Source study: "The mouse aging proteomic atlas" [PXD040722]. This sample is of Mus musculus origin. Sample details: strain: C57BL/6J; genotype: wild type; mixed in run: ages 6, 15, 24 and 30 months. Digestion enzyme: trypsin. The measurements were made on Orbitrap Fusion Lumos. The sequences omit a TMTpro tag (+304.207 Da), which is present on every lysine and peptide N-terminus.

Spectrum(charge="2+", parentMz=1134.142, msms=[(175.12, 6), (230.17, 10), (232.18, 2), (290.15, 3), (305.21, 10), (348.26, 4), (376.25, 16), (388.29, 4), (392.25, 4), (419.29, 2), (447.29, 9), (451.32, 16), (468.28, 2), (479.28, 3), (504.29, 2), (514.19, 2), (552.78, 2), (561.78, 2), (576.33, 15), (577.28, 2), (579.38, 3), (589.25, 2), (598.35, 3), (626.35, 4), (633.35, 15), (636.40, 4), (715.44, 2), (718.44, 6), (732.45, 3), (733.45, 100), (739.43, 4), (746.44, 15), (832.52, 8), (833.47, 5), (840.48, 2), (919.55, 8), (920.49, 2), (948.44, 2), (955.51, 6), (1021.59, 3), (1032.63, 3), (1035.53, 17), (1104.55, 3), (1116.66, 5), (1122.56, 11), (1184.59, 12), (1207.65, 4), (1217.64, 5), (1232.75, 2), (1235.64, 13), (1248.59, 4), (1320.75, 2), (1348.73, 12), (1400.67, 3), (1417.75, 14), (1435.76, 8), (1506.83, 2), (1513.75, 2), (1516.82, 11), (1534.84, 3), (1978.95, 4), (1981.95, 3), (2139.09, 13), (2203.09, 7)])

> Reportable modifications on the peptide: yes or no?
Negative.

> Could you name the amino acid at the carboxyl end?
Residue: lysine (K).

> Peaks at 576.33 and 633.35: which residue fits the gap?
The spacing comes out at 57.02. That corresponds to glycine (G), residue mass 57.02.

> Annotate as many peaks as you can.
intact tag (305.21), a1 (348.26), b1 (376.25), a2 (419.29), b2 (447.29), y1 (451.32), b3 (576.33), y2 (579.38), b4 (633.35), y3 (636.40), y4-H2O (715.44), a5 (718.44), y4 (733.45), b5 (746.44), y5 (832.52), b6 (833.47), y6 (919.55), b7 (920.49), y7 (1032.63), b8 (1035.53), b9-H2O (1104.55), b9 (1122.56), a10 (1207.65), b10-H2O (1217.64), y9 (1232.75), b10 (1235.64), b11 (1348.73), b12-H2O (1417.75), b12 (1435.76), a13 (1506.83), b13-H2O (1516.82), b13 (1534.84)

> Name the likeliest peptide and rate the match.
1. AAEGISSDSLLSVPGQK (prob. 0.99)

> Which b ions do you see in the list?
b1, b2, b3, b4, b5, b6, b7, b8, b9, b10, b11, b12 and b13.

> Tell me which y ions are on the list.
y1, y2, y3, y4, y5, y6, y7 and y9.